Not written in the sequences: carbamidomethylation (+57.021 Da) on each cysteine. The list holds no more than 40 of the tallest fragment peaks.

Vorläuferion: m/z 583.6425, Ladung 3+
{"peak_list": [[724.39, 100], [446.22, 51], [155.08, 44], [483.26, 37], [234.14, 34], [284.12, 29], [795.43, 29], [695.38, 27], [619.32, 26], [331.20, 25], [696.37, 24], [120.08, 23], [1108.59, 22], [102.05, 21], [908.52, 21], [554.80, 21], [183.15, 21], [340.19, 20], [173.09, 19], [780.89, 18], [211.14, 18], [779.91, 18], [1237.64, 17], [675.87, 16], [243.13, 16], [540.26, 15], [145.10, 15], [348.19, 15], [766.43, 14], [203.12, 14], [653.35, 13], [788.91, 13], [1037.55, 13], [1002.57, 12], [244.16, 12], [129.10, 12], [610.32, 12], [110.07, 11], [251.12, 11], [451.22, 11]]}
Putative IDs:
#1 ATEPLEAEIVLHPDSK, 99%
Modified residues: none; Formula: C77H125N19O27; Monoisotopic mass: 1747.8992 Da; Precursor error: +3.7 ppm; Matched intensity: 79%; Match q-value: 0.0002; Neutral mass: 1747.906 Da; Stretches of unproven order: A1-T2, L11-H12, P13-D14, S15-K16
Peak annotations: 234.14 is y2 | 446.22 is y4 | 696.37 is y6 | 795.43 is y7 | 908.52 is y8 | 1037.55 is y9 | 1108.59 is y10 | 554.80 is y10^2 | 1237.64 is y11 | 619.32 is y11^2 | 675.87 is y12^2 | 724.39 is y13^2 | 483.26 is y13^3 | 788.91 is y14^2 | 173.09 is b2 | 129.10 is y1-H2O | 610.32 is y11-H2O^2 | 779.91 is y14-H2O^2 | 155.08 is b2-H2O | 284.12 is b3-H2O | 145.10 is a2 | 183.15 is int PL-CO | 211.14 is int PL | 243.13 is int LE | 340.19 is int EPL | 540.26 is int PLEAE | 653.35 is int PLEAEI | 102.05 is immonium E | 110.07 is immonium H

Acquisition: Fragmentation by HCD; spectra measured on Orbitrap Fusion ETD. The peptides are synthetic standards.